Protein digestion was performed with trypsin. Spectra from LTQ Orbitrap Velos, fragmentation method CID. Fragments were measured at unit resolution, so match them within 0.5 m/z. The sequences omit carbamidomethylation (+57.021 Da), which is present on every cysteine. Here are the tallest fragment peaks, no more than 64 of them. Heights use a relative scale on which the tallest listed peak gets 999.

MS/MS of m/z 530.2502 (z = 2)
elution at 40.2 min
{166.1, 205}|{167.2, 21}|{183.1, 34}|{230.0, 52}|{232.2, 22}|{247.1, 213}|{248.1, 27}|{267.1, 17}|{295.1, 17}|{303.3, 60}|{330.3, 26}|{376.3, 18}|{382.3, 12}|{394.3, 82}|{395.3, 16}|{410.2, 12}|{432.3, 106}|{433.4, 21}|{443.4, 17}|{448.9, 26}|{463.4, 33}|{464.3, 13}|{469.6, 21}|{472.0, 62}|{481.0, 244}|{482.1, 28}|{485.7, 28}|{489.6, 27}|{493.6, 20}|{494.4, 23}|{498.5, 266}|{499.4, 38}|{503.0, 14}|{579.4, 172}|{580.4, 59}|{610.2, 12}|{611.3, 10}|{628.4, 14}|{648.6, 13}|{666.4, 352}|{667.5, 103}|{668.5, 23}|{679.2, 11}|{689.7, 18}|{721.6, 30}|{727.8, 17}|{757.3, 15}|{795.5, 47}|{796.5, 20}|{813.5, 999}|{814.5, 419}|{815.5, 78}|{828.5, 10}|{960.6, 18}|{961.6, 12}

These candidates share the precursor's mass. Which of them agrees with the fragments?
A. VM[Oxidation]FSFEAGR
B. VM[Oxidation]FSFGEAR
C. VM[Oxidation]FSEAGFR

A
b and y ion matches: 13 for A, 10 for B and 8 for C.

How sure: 99%
Identified fragments: 232.2 y2; 247.1 b2; 303.3 y3; 394.3 b3; 395.3 b3 isotope; 432.3 y4; 433.4 y4 isotope; 463.4 b4-H2O; 464.3 b4-H2O isotope; 481.0 y8(2+); 579.4 y5; 580.4 y5 isotope; 628.4 b5; 666.4 y6; 667.5 y6 isotope; 795.5 y7-H2O; 813.5 y7; 814.5 y7 isotope; 828.5 b7